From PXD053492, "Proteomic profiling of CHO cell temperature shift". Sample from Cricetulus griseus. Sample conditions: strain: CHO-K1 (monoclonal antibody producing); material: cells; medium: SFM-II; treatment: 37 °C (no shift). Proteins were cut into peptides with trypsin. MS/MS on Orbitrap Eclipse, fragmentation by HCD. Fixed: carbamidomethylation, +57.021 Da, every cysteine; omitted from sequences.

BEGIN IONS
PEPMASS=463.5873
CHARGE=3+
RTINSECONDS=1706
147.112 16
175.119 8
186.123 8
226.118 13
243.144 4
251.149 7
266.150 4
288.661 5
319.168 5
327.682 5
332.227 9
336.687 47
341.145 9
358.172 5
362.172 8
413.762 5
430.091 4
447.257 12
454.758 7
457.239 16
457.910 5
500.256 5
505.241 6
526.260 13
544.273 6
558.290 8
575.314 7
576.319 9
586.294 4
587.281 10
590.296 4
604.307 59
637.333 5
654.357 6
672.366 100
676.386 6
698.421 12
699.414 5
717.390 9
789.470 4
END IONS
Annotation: {"147.112": "y1", "332.227": "y3", "447.257": "y4", "575.314": "y5", "672.366": "y6", "336.687": "y6(2+)", "243.144": "b2", "358.172": "b3", "457.239": "b4", "604.307": "b5", "717.390": "b6", "558.290": "y5-NH3", "654.357": "y6-H2O", "327.682": "y6-H2O(2+)", "226.118": "b2-NH3", "341.145": "b3-NH3", "586.294": "b5-H2O", "587.281": "b5-NH3", "457.910": "p-NH3(3+)", "186.123": "int(GK)", "362.172": "int(DVF)", "526.260": "int(PQDGK)"}
Best hit: NKDVFIPQDGKK
Estimated confidence: 0.99
Other possibilities: none in contention
Chemical formula: C62H101N17O19; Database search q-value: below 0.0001; From protein: Cysteine--tRNA ligase, cytoplasmic (Cars1, A0A8C2MNF9); Organism: Cricetulus griseus; Residues the ladder does not order: N1-K2, G10-K11